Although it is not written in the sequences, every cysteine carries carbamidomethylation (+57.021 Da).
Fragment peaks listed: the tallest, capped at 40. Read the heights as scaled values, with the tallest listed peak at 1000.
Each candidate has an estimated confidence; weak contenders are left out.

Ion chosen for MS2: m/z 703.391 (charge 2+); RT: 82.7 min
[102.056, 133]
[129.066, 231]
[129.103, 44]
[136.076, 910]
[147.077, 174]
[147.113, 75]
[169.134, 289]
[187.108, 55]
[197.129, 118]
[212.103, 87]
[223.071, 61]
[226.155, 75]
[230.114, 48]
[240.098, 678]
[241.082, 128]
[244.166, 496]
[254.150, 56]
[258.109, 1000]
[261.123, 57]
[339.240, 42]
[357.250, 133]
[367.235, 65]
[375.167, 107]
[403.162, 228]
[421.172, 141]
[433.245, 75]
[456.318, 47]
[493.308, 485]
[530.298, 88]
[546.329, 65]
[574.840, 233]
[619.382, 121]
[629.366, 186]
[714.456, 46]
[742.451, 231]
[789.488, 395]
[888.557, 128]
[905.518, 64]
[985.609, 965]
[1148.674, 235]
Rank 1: EQYPVGLYVLPK (prob. 0.99)
Modifications: none; Molecular formula: C68H104N14O18; Calculated mass: 1404.7653 Da; Explained intensity: 87%; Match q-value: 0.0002; From protein: Adenosylhomocysteinase (WBGene00098918, A0A454Y0T2); Observed mass: 1404.767 Da; Order not fixed by the main ion series: E1-Q2, G6-L7
Annotated peaks:
  147.113 y1
  244.166 y2
  357.250 y3
  456.318 y4
  619.382 y5
  789.488 y7
  888.557 y8
  985.609 y9
  493.308 y9(2+)
  1148.674 y10
  574.840 y10(2+)
  258.109 b2
  421.172 b3
  129.103 y1-18
  226.155 y2-18
  339.240 y3-18
  240.098 b2-18
  241.082 b2-17
  403.162 b3-18
  102.056 a1
  230.114 a2
  169.134 internal-PV-28
  197.129 internal-PV
  254.150 internal-PVG
  261.123 internal-YP
  367.235 internal-PVGL
  433.245 internal-VGLY
  530.298 internal-PVGLY
  629.366 internal-PVGLYV
  136.076 Imm-Y

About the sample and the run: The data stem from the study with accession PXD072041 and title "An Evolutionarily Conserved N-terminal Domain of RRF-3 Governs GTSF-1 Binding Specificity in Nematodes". Species in the dataset: Caenorhabditis briggsae and Pristionchus pacificus. The sample: material: whole animals (gravid adults); genotype: wild type; treatment: IgG control (rabbit IgG); time: adult; extract: immunoprecipitation. Cleaved with trypsin. Instrument: Q Exactive Plus (fragmentation by HCD).